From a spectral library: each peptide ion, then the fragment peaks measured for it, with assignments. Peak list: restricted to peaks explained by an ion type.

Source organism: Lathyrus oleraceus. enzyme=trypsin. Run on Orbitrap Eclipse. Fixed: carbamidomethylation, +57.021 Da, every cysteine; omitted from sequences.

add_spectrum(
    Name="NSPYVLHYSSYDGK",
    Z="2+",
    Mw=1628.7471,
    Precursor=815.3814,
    MZ=[129.102, 174.087, 202.082, 204.134, 233.129, 261.124, 299.136, 319.162, 360.192, 445.172, 462.199, 473.277, 482.225, 561.267, 569.258, 610.337, 656.291, 666.317, 705.838, 714.844, 758.360, 773.398, 806.377, 811.408, 819.353, 938.400, 956.411, 974.474, 1051.481, 1069.494, 1168.561, 1331.625, 1426.628, 1428.676],
    I=[124, 175, 90, 398, 221, 306, 106, 145, 273, 79, 110, 81, 76, 82, 117, 96, 274, 76, 79, 999, 159, 89, 145, 71, 516, 87, 762, 75, 75, 630, 318, 126, 70, 217],
    annotation=["y1-H2O", "a2", "b2", "y2", "int PY-CO", "int PY", "b3", "y3", "int PYV", "b4-NH3", "b4", "int PYVL", "y4", "b5", "y5", "int PYVLH", "y6", "y11++", "y12-H2O++", "y12++", "y13++", "int PYVLHY", "prec-H2O++", "b7", "y7", "y8-H2O", "y8", "b8", "y9-H2O", "y9", "y10", "y11", "b12", "y12"]
)
Confidence: confident, 99%